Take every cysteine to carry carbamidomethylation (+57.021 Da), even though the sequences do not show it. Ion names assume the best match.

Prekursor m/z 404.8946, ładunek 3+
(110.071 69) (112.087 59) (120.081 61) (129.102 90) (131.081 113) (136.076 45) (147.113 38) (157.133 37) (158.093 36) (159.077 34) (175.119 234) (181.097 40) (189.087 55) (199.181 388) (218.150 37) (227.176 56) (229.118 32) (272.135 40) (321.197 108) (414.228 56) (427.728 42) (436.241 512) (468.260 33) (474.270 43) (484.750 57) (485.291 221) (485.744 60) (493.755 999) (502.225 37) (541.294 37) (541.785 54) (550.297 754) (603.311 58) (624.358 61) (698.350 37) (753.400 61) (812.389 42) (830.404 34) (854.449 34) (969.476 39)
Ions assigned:
112.09 R-NH3 immonium
158.09 y1-NH3
175.12 y1
199.18 a2
227.18 b2
229.12 internal LD
272.14 y2-NH3
321.20 y5^2+
427.73 y7-NH3^2+
436.24 y7^2+
468.26 y4-NH3
484.75 y8-H2O^2+
493.76 y8^2+
502.23 internal DTER
541.29 y9-H2O^2+
541.79 y9-NH3^2+
550.30 y9^2+
624.36 y5-NH3
753.40 y6-NH3
854.45 y7-NH3
969.48 y8-NH3
Interpretation: LLDTERPVNR, very strong
Mods: none | Chemical formula: C51H89N17O17 | Explained intensity: 76% | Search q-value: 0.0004 | Protein's organism: Homo sapiens | Precursor neutral mass: 1211.662 Da | Stretches of unproven order: T4-E5, R6-N9

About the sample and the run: The sample was taken from Homo sapiens. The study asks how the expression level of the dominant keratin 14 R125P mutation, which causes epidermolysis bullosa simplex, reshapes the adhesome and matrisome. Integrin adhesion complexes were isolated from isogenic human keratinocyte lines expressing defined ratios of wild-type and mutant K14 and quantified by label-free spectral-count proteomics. Conditions of this sample: material: integrin adhesion complexes from keratinocytes; time: 72 h culture; extract: DTBP-crosslinked integrin adhesion complex isolation, in-gel trypsin digestion. Protease used: trypsin. Note that the instrument was Q Exactive HF.